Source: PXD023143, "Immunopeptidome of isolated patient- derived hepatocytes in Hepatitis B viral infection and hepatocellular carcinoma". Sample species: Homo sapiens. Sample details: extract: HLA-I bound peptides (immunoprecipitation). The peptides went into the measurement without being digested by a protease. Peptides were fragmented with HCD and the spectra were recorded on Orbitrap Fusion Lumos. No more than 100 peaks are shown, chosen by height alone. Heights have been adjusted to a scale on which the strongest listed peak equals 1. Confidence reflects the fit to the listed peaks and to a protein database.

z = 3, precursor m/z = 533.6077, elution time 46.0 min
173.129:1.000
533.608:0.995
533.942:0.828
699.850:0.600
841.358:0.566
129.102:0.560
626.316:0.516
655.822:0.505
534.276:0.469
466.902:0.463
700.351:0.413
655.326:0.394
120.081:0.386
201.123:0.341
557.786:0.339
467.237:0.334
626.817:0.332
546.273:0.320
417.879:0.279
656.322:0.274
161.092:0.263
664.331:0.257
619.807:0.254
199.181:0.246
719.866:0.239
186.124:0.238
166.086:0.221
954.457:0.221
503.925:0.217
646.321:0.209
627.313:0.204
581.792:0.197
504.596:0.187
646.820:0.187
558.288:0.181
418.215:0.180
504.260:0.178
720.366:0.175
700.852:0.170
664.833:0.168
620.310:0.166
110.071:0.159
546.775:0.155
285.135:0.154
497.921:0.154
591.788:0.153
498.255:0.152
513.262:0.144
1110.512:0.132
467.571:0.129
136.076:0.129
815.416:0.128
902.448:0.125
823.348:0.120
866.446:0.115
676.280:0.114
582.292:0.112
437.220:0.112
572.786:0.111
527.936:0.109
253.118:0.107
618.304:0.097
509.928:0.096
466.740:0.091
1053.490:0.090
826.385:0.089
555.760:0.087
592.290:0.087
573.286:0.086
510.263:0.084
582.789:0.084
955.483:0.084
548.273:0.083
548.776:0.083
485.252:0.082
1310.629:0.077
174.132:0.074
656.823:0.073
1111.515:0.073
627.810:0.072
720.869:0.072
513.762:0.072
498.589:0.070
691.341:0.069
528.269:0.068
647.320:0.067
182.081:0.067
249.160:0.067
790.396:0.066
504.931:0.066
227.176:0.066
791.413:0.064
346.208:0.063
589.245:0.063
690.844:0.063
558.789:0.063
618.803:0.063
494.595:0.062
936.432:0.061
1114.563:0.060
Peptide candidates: {"SLFHYRQYSAGKAA": 0.99}
Mods: none | Error: +0.7 ppm | Share of listed intensity explained: 61% | Bond coverage: 10 of 13 | Protein: Carbamoyl-phosphate synthase [ammonia], mitochondrial (CPS1, P31327)
Peak identities:
110.071  H immonium
120.081  F immonium
136.076  Y immonium
161.092  y2
173.129  a2
174.132  a2 13C
186.124  GK internal
201.123  b2
285.135  FH internal
346.208  y4
417.879  y11+++
418.215  y11+++ 13C
466.740  b7++
466.902  y12+++
467.237  y12+++ 13C
467.571  y12+++ 13C2
485.252  b4
504.596  y13+++
504.931  y13+++ 13C
527.936  parent-NH3+++
528.269  parent-NH3+++ 13C
533.608  parent+++
533.942  parent+++ 13C
534.276  parent+++ 13C2
548.273  b8++
548.776  b8++ 13C
557.786  y10++
558.288  y10++ 13C
558.789  y10++ 13C2
591.788  b9++
592.290  b9++ 13C
618.304  b10-H2O++
618.803  b10-H2O++ 13C
626.316  y11++
626.817  y11++ 13C
627.313  y11++ 13C2
627.810  y11++ 13C3
655.822  b11++
656.322  b11++ 13C
656.823  b11++ 13C2
690.844  y12-H2O++
691.341  y12-NH3++
699.850  y12++
700.351  y12++ 13C
700.852  y12++ 13C2
719.866  b12++
720.366  b12++ 13C
720.869  b12++ 13C2
1114.563  y10
1310.629  b11